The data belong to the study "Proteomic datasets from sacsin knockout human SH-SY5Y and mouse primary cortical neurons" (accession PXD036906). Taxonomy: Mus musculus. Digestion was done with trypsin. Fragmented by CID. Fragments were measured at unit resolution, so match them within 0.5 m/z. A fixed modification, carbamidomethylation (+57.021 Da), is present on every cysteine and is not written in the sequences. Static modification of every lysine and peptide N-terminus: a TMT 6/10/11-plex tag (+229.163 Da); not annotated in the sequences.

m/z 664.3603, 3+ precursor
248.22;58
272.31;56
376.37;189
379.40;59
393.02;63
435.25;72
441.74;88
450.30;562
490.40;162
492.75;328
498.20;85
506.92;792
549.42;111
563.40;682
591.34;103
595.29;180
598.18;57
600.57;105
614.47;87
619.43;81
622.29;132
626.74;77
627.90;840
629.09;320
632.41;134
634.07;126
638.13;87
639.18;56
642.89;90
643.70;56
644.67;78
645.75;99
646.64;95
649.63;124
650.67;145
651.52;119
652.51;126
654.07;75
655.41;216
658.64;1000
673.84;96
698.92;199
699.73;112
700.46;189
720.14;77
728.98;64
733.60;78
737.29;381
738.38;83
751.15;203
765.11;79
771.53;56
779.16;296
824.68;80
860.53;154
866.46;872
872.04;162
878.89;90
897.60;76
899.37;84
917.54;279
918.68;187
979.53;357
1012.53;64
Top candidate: RTGQLNLIEAACYPR
Reliability: 99%
Molecular formula: C83[13C]4H144N25[15N]O25S; Calculated monoisotopic mass: 1990.0621 Da; Precursor mass error: -1.5 ppm; Explained intensity: 58%; Cleavages seen: 7 of 14; Taxon: Mus musculus; Residues the ladder does not order: R1-N6, P14-R15
Identified fragments:
mz,ion
658.64,parent-H2O+++
866.46,y(7)
627.90,b(9)++
506.92,b(7)++
563.40,b(8)++
450.30,b(6)++
737.29,y(6)
979.53,y(8)
779.16,b(12)++
655.41,b(4)-NH3
698.92,b(11)++
595.29,y(4)
490.40,y(8)++
860.53,b(13)++
899.37,b(6)
738.38,y(6) iso1
435.25,y(3)
1012.53,b(7)
272.31,y(2)